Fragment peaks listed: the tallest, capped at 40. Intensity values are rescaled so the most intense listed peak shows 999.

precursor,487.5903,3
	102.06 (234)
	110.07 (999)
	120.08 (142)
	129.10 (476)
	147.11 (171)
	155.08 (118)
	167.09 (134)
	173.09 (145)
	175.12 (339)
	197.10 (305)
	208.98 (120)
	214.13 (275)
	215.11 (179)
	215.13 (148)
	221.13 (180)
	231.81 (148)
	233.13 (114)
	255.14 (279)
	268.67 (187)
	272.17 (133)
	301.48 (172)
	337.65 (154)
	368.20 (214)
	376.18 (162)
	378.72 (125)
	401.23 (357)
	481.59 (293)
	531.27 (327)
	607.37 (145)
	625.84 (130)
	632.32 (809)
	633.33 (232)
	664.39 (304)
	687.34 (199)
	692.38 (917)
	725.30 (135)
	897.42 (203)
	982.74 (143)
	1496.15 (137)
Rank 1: GRPGPVAGHTQMPR (confidence 0.99)
Modifications: none | Formula: C61H101N23O17S | Intensity explained: 58% | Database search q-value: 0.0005 | Neutral mass: 1459.749 Da | Residues whose order the peaks leave open: G1-R2, P3-G4, A7-G8, Q11-M12
Interpreted peaks:
mz,ion
175.12,y1
272.17,y2
531.27,y4
632.32,y5
897.42,y8
214.13,b2
368.20,b4
233.13,b5^2
692.38,b8
255.14,y2-NH3
376.18,y6-H2O^2
197.10,b2-NH3
664.39,a8
481.59,precursor-H2O^3
155.08,int. PG
110.07,immonium H

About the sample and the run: Sampled organism(s): Sus scrofa domesticus. Enzyme: trypsin. Acquisition: HCD on Q Exactive HF.